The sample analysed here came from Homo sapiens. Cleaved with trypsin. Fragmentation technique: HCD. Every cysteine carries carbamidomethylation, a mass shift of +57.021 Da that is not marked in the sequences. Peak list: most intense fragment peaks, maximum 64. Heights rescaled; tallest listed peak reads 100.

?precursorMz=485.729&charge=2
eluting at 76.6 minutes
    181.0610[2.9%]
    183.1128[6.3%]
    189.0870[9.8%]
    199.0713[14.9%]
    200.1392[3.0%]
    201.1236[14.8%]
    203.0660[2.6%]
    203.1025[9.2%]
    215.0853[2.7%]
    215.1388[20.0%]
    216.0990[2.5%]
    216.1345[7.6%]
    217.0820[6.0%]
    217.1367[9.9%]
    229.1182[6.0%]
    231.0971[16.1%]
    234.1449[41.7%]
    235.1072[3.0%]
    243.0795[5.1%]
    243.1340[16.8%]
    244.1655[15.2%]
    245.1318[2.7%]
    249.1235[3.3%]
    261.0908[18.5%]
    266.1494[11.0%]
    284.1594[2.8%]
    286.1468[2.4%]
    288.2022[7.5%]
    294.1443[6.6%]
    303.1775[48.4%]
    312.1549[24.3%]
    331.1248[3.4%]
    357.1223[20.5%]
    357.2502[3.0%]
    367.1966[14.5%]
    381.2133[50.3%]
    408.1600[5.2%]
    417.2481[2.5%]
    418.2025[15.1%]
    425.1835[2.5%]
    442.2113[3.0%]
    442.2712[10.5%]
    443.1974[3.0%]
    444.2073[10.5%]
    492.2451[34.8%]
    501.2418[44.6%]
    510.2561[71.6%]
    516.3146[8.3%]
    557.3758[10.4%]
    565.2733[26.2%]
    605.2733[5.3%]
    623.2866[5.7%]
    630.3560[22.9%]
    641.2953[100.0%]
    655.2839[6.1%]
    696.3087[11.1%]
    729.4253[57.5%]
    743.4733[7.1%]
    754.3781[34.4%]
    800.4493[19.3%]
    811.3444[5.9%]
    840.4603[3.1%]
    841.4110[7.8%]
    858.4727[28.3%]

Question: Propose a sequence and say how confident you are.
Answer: ESLMQ[Deamidated]FSK (very high)

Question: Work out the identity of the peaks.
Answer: {"234.1449": "y2+", "381.2133": "y3+", "510.2561": "y4+", "641.2953": "y5+", "754.3781": "y6+", "841.4110": "y7+", "217.0820": "b2+", "216.1345": "y2-H2O+", "492.2451": "y4-H2O+", "623.2866": "y5-H2O+", "199.0713": "b2-H2O+", "312.1549": "b3-H2O+", "443.1974": "b4-H2O+", "189.0870": "a2+", "183.1128": "SL-H2O internal", "201.1236": "SL internal", "217.1367": "LM-CO internal", "235.1072": "FS internal", "245.1318": "LM internal", "261.0908": "MQ[Deamidated] internal", "408.1600": "MQ[Deamidated]F internal"}